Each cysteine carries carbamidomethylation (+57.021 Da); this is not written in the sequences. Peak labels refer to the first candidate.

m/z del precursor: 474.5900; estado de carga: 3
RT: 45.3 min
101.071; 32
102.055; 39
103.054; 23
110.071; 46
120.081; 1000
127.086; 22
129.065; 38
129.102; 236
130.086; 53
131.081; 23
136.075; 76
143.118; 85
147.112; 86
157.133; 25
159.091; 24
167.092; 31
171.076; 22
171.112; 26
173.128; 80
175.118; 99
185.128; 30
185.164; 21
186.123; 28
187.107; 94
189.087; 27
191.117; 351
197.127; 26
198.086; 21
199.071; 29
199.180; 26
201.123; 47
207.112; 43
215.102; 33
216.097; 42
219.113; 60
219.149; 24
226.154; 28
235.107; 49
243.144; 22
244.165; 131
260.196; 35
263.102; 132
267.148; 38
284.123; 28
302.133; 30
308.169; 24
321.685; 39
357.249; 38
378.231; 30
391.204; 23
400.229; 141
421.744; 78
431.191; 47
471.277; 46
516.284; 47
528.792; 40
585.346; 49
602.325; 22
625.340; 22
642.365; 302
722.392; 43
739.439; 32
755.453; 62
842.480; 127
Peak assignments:
120.081,F immonium
191.117,a2
642.365,y7
400.229,y4
263.102,FD internal
842.480,y9
175.118,y1
187.107,VS internal
143.118,IG-CO internal
173.128,SI-CO internal
421.744,y9²⁺
755.453,y8
219.113,b2
235.107,FD-CO internal
585.346,y6
201.123,SI internal
471.277,y10²⁺
528.792,y11²⁺
321.685,y7²⁺
129.065,AG internal
215.102,DV internal
101.071,AG-CO internal
302.133,DVS internal
378.231,y8²⁺
186.123,GK internal
284.123,DVS-H2O internal
226.154,KP internal
171.112,IG internal
602.325,y12²⁺
243.144,GGK internal
625.340,y7-NH3
Sequence: AFFDVSIGGKPAGR
P(correct): 99%
Alternatives: nothing close
Molecular formula: C65H100N18O18
Calculated mass: 1420.7463 Da
Mass error: +1.3 ppm
Matched intensity: 69%
Protein match: Peptidyl-prolyl cis-trans isomerase (PTTT1_LOCUS1990, A0A8J9RYU2)
Residues the ladder does not order: A1-F2, G9-K10, P11-G13

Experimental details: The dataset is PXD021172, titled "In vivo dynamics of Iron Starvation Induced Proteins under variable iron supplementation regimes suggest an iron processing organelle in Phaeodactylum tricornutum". The sample was sourced from Phaeodactylum tricornutum. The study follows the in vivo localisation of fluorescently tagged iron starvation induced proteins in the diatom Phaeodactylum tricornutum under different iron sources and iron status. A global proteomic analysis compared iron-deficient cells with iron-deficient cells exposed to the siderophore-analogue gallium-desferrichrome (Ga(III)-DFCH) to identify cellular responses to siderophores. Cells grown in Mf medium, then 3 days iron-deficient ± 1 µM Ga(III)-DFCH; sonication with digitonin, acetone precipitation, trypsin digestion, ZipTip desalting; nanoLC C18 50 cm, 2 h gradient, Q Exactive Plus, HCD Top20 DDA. Experimental condition: material: cells. enzyme=trypsin. Analysis was carried out on Q Exactive Plus.